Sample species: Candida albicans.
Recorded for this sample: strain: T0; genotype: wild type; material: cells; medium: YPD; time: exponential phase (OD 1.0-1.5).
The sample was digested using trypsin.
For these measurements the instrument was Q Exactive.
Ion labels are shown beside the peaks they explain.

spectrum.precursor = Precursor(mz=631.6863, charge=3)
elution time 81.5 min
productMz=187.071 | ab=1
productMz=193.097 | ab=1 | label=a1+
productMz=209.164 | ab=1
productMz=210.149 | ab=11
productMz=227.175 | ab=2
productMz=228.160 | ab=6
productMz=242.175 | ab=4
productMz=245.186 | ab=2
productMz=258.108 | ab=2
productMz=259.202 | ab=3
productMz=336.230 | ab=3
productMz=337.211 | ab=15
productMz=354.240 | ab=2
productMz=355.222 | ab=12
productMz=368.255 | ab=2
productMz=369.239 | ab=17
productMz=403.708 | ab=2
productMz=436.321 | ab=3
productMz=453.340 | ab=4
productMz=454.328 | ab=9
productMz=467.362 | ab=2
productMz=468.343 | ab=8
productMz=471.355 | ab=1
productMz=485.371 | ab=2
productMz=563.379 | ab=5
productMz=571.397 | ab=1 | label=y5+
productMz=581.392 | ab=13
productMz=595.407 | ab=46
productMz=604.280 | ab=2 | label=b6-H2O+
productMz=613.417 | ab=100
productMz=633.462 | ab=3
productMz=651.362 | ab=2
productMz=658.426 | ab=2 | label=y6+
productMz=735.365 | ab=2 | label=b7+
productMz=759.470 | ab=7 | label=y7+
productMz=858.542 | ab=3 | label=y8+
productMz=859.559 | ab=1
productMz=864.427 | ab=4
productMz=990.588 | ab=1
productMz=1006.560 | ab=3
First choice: (+57.02)-YATASAIAASAVTSLVLAR (40%) or something unlisted (60%)
Observed mass: 1892.037 Da